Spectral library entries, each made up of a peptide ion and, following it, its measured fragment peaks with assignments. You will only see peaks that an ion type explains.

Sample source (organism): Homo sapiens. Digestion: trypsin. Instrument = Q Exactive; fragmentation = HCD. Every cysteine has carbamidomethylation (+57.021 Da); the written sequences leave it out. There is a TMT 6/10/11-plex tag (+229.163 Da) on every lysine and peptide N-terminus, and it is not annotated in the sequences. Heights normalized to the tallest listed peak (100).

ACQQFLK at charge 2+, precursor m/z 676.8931
[120.081, 4] "imm. F"
[133.043, 3] "imm. C(cam)"
[230.170, 100] "whole tag"
[273.212, 13] "a1"
[301.207, 20] "b1"
[376.276, 33] "y1"
[417.155, 3] "int(CQQ)"
[433.242, 9] "a2"
[461.237, 17] "b2"
[489.360, 17] "y2"
[561.300, 11] "a3"
[589.295, 15] "b3"
[636.428, 15] "y3"
[668.377, 8] "precursor-17^2"
[689.361, 9] "a4"
[717.354, 20] "b4"
[746.475, 2] "y4-18"
[764.488, 7] "y4"
[836.428, 10] "a5"
[864.422, 19] "b5"
[892.548, 3] "y5"
[977.507, 15] "b6"
[1052.580, 13] "y6"
Confidence in the match: high

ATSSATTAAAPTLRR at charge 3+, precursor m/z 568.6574
[158.092, 16] "y1-17"
[175.119, 100] "y1"
[230.170, 71] "whole tag"
[301.207, 5] "b1"
[313.193, 4] "y5-17^2"
[321.706, 27] "y5^2"
[357.224, 16] "y6^2"
[392.742, 6] "y7^2"
[402.255, 13] "b2"
[444.305, 4] "y3"
[468.293, 6] "int(PTLR)"
[471.277, 4] "b3-18"
[489.287, 13] "b3"
[558.308, 17] "b4-18"
[562.654, 5] "precursor-18^3"
[576.319, 54] "b4"
[608.347, 4] "y12^2"
[625.378, 35] "y5-17"
[629.349, 4] "b5-18"
[642.404, 37] "y5"
[647.356, 52] "b5"
[696.417, 8] "y6-17"
[702.385, 5] "y14^2"
[713.442, 12] "y6"
[730.392, 30] "b6-18"
[748.402, 21] "b6"
[767.451, 15] "y7-17"
[784.481, 7] "y7"
[831.444, 6] "b7-18"
[838.488, 13] "y8-17"
[920.488, 7] "b8"
Confidence in the match: high